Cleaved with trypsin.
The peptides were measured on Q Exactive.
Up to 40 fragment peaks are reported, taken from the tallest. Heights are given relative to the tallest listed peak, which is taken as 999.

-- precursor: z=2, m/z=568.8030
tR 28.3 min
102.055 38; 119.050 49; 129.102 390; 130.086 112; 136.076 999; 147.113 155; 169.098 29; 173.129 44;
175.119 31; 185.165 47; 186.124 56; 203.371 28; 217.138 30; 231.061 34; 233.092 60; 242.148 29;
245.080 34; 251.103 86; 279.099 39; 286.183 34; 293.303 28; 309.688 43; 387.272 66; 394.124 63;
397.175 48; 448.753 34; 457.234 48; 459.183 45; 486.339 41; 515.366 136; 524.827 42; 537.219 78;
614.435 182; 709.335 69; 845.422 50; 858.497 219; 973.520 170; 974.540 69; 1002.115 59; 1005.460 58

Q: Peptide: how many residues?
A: Length: 9 residues.

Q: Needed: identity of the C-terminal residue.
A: K (lysine).

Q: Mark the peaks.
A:
mz,ion
147.113,y1
515.366,y4
614.435,y5
858.497,y7
973.520,y8
279.099,b2
394.124,b3
129.102,y1-18
130.086,y1-17
286.183,y2-17
251.103,a2
231.061,internal DD
102.055,immonium E
136.076,immonium Y

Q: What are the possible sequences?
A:
- YDDEVIVRK | 99%

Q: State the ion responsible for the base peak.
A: The signal at m/z 136.076 is annotated immonium Y: the immonium ion of tyrosine.

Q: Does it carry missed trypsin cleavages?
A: No cut occurred after R8, so the count is 1.